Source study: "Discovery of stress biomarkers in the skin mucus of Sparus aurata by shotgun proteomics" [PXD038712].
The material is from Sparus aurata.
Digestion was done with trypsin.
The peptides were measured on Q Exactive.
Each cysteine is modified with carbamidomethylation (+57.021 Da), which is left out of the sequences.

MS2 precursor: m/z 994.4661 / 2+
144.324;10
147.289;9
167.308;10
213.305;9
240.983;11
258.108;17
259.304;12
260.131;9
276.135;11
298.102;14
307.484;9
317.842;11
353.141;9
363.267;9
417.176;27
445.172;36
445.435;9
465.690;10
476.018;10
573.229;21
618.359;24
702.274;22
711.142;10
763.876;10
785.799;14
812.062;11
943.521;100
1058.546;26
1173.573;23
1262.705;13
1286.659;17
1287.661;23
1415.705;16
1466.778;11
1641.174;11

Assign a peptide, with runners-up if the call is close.
- (pyro)-QADFQELDDPVESRVEK: almost certain

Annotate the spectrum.
258.108	internal QE
276.135	internal FQ
298.102	b3
417.176	a4
445.172	b4
573.229	b5
618.359	y5
702.274	b6
763.876	y13-17^2
943.521	y8
1058.546	y9
1173.573	y10
1286.659	y11
1287.661	y11 13C
1415.705	y12

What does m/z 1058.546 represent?
m/z 1058.546 = y9; the last 9 residues (DPVESRVEK), charge 1+.

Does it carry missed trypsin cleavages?
Yes, 1: after R14.